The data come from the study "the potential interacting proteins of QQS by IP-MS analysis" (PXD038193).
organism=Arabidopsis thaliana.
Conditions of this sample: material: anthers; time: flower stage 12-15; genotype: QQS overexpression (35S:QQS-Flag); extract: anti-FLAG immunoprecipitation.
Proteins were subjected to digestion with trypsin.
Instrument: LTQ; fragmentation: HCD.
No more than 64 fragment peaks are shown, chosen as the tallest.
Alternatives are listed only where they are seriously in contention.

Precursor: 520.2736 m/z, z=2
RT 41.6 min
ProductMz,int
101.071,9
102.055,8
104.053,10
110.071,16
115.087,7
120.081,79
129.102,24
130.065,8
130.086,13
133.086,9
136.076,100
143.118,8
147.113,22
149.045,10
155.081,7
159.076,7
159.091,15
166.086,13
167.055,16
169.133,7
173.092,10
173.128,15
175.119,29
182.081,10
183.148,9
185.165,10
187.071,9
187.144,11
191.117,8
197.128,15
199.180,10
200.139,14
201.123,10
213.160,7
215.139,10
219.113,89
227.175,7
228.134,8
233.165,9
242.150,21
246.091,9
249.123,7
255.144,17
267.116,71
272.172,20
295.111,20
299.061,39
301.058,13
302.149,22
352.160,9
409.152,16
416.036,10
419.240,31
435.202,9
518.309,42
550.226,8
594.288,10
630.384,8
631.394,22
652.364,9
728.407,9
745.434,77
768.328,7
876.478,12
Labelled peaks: 175.119 -> y1 | 272.172 -> y2 | 419.240 -> y3 | 518.309 -> y4 | 631.394 -> y5 | 745.434 -> y6 | 876.478 -> y7 | 295.111 -> b2 | 409.152 -> b3 | 255.144 -> y2-NH3 | 728.407 -> y6-NH3 | 267.116 -> a2 | 185.165 -> internal-LV-CO | 200.139 -> internal-NL-CO | 213.160 -> internal-LV | 228.134 -> internal-NL | 246.091 -> internal-MN | 104.053 -> M immonium | 120.081 -> F immonium | 136.076 -> Y immonium
Possible peptides:
- YMNLVFPR | confident
Molecular formula: C49H74N12O11S | Mass error: +0.6 ppm | Explained intensity: 50% | Bonds covered: 7 of 7 | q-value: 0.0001 | Order not fixed by the main ion series: none